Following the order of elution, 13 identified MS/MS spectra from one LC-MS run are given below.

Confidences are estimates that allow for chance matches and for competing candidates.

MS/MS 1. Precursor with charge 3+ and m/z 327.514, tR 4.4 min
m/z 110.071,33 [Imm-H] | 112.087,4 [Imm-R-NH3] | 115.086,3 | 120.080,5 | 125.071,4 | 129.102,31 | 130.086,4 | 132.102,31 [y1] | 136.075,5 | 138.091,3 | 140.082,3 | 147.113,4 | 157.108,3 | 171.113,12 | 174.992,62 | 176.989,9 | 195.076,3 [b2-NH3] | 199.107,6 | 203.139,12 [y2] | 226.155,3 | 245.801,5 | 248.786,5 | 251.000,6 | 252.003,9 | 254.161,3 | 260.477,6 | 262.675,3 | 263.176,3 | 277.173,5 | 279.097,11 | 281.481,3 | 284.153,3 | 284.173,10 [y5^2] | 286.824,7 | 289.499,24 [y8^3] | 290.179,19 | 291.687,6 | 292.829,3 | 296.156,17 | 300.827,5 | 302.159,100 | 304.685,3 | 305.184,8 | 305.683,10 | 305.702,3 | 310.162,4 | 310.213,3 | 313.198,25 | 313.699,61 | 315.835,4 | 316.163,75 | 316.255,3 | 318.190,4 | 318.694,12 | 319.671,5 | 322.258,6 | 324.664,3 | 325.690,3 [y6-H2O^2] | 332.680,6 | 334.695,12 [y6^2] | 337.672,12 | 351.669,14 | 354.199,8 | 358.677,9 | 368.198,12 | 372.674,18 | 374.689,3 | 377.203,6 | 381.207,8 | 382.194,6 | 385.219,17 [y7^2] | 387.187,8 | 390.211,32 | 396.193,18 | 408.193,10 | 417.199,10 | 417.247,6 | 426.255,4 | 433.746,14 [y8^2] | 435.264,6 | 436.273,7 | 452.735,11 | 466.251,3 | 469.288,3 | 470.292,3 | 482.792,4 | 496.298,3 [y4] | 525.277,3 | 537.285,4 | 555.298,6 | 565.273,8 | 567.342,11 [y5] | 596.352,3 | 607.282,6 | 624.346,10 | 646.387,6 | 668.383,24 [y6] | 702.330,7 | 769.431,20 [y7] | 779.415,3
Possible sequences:
1) NPTTARHAL 0.99
Modified residues: none; Protein's organism: Homo sapiens

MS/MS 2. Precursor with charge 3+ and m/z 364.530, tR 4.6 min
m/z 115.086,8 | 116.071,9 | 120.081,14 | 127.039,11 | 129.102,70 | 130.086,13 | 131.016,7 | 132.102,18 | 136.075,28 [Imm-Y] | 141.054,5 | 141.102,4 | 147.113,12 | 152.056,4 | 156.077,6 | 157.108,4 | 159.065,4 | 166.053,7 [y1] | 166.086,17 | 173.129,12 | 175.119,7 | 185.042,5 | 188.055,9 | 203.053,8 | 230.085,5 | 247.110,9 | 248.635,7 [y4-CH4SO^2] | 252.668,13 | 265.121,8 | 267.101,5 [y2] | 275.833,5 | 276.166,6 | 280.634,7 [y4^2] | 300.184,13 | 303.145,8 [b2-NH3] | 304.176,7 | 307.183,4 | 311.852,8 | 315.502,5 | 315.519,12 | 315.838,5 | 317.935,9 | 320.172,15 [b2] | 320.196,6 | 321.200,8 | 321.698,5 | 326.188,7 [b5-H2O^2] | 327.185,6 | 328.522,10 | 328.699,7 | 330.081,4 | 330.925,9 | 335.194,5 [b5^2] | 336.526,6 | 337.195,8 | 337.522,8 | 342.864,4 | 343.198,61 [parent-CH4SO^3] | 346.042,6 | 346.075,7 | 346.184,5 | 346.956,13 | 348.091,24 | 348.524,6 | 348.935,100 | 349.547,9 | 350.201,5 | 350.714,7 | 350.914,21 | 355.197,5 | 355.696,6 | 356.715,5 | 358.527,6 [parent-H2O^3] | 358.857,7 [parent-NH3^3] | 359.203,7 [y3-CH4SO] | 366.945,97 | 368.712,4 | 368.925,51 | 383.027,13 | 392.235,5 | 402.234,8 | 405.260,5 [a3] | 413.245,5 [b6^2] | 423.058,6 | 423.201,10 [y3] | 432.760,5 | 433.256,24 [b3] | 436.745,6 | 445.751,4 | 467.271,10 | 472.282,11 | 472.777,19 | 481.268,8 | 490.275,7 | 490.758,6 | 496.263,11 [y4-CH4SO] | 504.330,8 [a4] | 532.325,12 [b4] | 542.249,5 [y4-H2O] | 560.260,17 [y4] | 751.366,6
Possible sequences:
1) YRLVHRTM[+15.9949] 0.90
Modified residues: oxidation on M8; Protein's organism: Homo sapiens

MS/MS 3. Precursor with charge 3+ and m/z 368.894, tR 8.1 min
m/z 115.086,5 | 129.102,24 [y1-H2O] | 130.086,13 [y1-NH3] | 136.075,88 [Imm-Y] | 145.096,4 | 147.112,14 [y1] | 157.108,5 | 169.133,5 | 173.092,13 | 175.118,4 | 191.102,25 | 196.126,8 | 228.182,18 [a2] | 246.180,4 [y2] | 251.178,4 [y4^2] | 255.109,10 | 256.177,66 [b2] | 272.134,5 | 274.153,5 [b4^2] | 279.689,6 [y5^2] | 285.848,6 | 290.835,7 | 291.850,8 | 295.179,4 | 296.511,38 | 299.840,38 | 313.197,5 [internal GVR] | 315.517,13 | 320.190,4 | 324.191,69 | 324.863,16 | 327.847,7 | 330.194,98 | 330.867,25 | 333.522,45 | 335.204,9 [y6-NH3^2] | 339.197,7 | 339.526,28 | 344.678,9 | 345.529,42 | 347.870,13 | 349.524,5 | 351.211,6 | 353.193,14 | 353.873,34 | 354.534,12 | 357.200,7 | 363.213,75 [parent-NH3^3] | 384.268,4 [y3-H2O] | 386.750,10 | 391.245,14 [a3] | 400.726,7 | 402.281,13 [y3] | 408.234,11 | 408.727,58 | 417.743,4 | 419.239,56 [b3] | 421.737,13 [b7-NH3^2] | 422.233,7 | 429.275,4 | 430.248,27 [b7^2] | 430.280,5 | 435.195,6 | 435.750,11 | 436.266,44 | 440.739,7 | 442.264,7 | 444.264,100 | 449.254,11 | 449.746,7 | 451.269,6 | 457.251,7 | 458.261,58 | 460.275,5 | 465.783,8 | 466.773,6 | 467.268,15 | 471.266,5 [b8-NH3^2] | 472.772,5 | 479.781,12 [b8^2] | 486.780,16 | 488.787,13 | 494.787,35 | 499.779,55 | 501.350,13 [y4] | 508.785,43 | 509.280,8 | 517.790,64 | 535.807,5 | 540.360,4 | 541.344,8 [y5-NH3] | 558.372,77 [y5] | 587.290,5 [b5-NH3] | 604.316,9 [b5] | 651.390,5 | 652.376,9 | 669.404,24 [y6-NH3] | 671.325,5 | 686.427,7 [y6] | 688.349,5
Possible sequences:
1) RVYQGVRVK 0.99
Modified residues: none; Protein's organism: Homo sapiens

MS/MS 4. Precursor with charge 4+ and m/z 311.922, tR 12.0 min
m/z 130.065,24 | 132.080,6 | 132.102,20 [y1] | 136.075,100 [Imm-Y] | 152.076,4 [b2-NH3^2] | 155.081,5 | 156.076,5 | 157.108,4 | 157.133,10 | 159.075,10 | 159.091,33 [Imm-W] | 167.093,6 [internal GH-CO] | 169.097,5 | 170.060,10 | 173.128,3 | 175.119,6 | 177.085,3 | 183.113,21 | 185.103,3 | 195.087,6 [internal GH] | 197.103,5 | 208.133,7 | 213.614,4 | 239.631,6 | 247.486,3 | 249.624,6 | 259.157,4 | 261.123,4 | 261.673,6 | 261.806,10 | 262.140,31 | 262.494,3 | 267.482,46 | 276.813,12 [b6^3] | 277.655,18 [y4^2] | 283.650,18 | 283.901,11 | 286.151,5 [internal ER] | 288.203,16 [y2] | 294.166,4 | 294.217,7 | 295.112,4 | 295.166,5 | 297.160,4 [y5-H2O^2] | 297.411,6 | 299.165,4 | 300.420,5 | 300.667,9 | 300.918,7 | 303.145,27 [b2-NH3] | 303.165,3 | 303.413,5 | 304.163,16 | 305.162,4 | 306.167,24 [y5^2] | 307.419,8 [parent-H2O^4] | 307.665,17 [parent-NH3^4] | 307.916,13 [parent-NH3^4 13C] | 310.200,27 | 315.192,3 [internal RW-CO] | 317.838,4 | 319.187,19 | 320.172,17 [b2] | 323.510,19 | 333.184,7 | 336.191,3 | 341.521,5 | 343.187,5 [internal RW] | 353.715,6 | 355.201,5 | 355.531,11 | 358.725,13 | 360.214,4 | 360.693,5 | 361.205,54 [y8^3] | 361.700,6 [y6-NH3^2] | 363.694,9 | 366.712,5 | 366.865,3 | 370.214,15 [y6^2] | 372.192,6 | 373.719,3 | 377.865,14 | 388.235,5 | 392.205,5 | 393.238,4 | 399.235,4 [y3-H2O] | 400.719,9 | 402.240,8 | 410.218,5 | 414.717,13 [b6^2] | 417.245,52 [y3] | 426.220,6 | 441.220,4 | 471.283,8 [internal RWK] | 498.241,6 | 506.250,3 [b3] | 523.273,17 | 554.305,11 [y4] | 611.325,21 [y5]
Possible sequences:
1) YRWKGHERL 0.99
Modified residues: none; Protein's organism: Homo sapiens

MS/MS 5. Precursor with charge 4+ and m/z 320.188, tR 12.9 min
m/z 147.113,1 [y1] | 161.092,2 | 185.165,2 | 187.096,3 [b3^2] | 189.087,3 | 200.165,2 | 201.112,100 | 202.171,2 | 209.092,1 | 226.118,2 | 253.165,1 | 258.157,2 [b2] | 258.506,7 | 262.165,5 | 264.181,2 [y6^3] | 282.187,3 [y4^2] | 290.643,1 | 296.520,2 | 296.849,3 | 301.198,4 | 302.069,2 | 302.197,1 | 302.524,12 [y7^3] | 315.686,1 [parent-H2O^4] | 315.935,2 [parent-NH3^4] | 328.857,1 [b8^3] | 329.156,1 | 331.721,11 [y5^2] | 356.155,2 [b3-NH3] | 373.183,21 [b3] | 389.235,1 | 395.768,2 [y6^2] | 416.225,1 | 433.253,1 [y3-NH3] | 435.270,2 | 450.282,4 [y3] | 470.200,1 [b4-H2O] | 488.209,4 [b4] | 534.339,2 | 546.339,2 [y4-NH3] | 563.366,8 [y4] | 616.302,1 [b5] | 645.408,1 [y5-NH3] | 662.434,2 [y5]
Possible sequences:
1) RTDDKVIRFK 0.99
Modified residues: none; Protein's organism: Homo sapiens

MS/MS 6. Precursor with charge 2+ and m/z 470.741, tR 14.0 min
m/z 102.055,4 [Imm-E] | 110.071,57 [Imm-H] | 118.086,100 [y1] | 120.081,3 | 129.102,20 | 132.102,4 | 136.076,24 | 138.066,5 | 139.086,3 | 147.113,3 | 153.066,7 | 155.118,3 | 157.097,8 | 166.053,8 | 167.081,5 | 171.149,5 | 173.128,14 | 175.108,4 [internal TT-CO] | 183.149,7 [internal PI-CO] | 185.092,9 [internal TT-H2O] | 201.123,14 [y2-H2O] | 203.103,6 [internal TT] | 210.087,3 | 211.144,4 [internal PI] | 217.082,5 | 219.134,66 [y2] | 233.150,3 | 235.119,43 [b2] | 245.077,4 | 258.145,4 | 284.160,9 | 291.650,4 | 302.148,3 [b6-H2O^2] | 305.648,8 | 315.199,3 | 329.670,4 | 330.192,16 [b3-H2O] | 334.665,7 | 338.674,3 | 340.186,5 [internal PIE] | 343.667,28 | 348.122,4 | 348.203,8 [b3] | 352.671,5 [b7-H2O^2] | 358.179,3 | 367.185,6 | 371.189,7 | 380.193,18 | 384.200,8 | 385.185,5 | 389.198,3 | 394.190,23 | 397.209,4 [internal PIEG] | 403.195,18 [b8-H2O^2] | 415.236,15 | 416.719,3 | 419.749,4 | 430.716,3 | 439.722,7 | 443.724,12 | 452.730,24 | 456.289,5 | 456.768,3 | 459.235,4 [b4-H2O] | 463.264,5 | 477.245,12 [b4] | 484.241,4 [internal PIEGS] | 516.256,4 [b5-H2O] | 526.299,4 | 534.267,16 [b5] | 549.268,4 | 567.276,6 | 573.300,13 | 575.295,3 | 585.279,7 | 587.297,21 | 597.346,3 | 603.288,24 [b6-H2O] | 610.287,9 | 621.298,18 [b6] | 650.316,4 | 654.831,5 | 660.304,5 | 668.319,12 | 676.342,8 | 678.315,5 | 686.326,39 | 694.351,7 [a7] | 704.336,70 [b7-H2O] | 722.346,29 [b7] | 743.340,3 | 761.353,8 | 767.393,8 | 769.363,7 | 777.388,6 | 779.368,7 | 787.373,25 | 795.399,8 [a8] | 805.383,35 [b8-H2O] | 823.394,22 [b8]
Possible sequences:
1) HPIEGSTTV 0.99
Modified residues: none; Protein's organism: Homo sapiens

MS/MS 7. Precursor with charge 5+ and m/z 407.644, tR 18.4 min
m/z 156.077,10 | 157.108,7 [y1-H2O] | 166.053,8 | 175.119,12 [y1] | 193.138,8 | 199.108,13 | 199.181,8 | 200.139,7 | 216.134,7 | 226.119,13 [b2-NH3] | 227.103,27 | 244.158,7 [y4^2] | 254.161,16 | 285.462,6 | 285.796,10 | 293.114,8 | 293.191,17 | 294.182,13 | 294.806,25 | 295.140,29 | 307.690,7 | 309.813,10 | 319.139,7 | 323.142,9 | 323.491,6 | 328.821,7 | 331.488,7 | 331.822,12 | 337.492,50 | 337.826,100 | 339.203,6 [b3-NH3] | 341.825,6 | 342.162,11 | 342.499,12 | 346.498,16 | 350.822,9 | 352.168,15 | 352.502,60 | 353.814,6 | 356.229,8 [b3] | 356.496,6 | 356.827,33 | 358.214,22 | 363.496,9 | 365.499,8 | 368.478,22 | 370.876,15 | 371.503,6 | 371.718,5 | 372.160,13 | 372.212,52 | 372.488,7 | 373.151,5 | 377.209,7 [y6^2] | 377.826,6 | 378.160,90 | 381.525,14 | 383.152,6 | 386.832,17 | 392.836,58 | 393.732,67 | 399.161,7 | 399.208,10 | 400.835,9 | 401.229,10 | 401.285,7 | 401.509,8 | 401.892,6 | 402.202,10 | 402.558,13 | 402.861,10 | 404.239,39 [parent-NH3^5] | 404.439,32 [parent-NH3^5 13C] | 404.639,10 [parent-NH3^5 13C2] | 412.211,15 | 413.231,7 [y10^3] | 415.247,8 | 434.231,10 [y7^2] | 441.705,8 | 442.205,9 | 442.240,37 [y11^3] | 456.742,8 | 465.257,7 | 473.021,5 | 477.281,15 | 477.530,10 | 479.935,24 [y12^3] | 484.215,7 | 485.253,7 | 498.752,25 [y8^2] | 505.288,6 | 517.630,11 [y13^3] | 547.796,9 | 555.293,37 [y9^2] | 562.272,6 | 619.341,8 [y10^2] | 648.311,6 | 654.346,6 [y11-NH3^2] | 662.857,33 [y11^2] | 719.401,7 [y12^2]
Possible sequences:
1) KNIKIISKIENHEGVRR 0.99
Modified residues: none; Protein's organism: Homo sapiens

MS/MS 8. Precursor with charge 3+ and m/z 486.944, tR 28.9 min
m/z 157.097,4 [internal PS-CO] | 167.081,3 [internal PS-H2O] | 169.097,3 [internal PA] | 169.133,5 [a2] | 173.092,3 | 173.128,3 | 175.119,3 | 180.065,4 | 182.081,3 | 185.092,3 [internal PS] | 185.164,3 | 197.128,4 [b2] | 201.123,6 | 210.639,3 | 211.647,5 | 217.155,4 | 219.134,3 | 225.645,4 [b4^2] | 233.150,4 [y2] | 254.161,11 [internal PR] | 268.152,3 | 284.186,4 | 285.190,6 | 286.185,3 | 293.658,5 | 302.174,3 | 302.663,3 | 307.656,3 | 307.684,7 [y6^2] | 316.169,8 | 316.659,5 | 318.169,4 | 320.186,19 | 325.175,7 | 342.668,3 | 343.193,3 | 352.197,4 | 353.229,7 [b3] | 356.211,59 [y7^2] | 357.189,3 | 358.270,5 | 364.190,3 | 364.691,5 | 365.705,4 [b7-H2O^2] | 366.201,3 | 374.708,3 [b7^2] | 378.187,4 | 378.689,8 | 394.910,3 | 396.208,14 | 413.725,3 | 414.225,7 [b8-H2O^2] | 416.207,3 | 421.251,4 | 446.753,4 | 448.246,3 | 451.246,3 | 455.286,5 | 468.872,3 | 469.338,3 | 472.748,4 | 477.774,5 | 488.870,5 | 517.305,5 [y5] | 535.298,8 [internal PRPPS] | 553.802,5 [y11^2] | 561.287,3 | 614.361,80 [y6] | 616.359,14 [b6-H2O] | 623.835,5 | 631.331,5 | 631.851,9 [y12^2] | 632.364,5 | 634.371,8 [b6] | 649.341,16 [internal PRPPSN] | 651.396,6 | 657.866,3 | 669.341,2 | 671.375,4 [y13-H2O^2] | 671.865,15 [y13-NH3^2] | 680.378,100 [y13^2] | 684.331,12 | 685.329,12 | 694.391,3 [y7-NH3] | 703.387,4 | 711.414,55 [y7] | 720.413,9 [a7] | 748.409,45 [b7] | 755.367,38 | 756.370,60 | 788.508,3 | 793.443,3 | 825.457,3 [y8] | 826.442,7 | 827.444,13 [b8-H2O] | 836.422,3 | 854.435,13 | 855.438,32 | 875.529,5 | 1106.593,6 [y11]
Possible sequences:
1) VPRPPSNPPARGTL 0.99
Modified residues: none; Protein's organism: Homo sapiens

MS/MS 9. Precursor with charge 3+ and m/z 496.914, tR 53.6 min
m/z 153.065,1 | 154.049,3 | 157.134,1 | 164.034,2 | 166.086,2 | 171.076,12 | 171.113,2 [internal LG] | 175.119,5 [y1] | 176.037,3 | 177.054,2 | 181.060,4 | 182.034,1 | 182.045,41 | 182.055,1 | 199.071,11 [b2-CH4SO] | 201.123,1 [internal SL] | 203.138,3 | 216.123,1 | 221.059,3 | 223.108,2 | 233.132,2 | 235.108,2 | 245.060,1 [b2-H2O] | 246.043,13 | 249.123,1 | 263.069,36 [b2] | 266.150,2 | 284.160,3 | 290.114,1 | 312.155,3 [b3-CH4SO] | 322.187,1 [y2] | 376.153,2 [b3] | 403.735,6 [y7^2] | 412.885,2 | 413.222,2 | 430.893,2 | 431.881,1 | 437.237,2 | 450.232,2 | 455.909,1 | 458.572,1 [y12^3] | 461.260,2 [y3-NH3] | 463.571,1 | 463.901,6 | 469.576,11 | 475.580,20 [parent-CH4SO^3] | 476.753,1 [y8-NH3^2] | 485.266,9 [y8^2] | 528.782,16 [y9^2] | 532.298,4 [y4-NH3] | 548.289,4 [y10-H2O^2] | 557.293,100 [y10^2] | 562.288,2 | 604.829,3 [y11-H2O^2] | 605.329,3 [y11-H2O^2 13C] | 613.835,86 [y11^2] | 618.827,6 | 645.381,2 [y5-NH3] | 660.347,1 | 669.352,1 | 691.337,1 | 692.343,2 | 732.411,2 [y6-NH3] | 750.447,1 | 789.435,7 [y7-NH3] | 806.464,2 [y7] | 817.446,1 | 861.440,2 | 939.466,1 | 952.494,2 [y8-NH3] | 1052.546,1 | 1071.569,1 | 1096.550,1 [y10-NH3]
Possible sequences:
1) DM[+15.9949]LGSYGSLARFR 0.99
Modified residues: oxidation on M2; Protein's organism: Homo sapiens

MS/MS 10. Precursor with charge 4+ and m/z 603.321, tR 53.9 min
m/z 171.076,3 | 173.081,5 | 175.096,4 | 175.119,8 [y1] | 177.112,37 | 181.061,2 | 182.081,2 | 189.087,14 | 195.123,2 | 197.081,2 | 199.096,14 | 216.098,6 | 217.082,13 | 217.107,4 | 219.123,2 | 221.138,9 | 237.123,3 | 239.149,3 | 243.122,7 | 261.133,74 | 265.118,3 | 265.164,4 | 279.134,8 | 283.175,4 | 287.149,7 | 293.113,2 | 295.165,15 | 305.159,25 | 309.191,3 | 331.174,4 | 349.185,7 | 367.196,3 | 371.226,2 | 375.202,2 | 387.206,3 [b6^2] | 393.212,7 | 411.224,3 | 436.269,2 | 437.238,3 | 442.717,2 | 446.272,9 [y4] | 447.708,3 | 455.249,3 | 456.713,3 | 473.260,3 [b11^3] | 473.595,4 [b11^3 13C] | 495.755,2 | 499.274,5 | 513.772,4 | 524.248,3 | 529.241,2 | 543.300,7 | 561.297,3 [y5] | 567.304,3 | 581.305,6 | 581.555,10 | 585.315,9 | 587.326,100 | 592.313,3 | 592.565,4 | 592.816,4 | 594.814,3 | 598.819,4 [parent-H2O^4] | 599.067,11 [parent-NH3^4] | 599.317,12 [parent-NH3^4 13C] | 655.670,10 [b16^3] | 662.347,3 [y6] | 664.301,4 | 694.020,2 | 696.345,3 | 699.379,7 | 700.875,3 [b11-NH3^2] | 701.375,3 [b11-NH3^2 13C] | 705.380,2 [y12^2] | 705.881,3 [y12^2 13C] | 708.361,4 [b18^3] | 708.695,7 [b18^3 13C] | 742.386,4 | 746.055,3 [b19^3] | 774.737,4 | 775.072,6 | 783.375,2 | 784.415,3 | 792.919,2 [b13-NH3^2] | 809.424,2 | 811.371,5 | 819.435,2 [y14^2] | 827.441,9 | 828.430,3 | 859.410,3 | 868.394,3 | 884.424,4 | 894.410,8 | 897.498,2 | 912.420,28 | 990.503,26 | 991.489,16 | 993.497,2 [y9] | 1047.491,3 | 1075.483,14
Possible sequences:
1) APYRERVEFLRPSFTDGTIR 0.90
Modified residues: none; Protein's organism: Homo sapiens

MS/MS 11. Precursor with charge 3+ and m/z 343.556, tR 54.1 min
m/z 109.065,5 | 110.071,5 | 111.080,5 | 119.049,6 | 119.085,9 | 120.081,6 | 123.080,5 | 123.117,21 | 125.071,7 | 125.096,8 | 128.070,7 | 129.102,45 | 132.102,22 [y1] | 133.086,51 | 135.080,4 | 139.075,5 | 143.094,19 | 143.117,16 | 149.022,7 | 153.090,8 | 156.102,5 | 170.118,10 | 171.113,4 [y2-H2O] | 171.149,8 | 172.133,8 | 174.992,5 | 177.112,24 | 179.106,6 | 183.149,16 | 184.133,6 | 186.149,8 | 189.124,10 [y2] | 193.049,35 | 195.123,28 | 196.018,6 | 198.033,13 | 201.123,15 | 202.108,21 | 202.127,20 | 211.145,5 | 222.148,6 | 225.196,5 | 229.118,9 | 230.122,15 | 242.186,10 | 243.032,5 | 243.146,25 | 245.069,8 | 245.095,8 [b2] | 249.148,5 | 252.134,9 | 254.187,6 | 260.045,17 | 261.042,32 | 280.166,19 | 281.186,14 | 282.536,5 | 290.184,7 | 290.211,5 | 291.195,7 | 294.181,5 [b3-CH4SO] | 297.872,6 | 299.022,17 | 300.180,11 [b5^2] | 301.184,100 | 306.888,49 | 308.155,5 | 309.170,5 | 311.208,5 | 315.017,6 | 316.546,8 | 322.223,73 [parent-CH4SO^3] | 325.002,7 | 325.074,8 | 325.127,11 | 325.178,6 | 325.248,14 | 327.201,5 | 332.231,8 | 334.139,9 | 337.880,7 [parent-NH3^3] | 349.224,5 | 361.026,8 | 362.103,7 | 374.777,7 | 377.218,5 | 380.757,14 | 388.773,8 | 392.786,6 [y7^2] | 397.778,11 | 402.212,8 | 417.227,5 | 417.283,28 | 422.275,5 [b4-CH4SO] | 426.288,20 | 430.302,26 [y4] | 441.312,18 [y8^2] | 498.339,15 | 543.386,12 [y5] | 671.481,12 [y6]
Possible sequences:
1) M[+15.9949]PIKLKIGL 0.90
Modified residues: oxidation on M1; Protein's organism: Homo sapiens

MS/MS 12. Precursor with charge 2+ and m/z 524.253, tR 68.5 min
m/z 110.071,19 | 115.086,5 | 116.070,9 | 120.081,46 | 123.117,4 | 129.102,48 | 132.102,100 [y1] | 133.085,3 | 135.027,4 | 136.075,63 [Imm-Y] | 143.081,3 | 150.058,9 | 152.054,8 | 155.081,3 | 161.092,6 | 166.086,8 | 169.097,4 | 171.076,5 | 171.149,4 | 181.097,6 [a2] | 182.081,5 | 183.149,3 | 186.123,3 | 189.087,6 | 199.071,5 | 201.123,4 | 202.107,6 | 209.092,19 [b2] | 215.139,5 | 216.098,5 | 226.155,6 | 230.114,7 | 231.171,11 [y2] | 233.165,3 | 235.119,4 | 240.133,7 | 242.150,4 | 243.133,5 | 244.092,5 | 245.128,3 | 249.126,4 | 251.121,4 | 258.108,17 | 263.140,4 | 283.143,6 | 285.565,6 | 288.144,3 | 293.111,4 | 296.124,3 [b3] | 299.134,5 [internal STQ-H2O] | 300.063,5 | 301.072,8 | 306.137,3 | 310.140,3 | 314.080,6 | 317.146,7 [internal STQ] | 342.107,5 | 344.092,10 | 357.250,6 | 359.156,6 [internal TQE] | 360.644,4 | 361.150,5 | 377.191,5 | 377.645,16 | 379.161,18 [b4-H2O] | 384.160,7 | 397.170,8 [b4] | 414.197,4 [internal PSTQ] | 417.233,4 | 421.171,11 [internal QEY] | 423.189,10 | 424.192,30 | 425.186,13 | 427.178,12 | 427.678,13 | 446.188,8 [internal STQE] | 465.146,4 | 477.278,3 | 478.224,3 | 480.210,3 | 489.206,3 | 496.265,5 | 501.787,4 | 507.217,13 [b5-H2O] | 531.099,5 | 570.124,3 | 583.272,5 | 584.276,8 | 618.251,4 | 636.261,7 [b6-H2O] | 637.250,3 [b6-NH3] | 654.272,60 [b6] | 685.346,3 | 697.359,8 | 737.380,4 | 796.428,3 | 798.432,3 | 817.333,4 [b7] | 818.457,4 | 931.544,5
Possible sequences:
1) [-17.0265]-QPSTQEYVL 0.99
Modified residues: cyclisation to pyroglutamate on the N-terminus; Protein's organism: Homo sapiens

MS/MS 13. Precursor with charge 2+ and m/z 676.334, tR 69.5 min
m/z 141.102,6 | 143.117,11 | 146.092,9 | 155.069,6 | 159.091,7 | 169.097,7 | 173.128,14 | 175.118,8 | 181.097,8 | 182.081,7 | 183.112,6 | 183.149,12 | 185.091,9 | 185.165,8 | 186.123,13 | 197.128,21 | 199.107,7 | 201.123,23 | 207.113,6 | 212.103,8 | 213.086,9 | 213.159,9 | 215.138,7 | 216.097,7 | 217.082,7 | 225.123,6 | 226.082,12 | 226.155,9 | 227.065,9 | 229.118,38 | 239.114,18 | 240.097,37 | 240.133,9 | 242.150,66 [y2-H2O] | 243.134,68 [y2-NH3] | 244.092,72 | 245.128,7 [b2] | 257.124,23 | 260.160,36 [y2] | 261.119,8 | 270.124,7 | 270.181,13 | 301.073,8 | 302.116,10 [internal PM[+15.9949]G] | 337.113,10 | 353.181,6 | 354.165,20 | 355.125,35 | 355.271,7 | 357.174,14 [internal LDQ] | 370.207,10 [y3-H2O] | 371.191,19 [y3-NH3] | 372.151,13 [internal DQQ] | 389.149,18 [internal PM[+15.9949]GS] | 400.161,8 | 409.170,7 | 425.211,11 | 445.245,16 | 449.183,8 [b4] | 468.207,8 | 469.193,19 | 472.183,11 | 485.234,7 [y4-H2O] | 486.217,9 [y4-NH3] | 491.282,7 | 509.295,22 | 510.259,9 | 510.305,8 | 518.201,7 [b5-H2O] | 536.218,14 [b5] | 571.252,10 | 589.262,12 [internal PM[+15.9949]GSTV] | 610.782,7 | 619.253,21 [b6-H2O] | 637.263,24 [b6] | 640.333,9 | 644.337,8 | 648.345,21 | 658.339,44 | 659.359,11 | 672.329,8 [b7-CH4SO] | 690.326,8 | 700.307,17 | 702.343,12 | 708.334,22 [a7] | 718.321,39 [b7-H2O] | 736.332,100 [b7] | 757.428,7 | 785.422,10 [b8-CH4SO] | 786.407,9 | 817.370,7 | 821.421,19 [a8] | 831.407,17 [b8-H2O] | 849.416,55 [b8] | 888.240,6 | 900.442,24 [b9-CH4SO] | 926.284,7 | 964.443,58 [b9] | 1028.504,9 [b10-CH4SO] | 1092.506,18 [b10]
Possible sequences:
1) FPM[+15.9949]GSTVLDQQL 0.95
2) PFM[+15.9949]GSTVLDQQL 0.05
Modified residues: oxidation on M3; Protein's organism: Homo sapiens

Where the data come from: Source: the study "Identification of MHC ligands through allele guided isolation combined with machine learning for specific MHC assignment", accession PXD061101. The analysed material came from Homo sapiens. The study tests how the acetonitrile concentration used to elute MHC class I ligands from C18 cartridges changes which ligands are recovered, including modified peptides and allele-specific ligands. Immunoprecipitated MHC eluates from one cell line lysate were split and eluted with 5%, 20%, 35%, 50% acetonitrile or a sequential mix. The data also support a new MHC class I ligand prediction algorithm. The sample: strain: LP-1; material: cell line MHC class I immunopeptides; extract: sequential acetonitrile elution (mix). The analysis was done without digesting the sample with a protease. The fragmentation method was HCD, and the measurements were made on Q Exactive.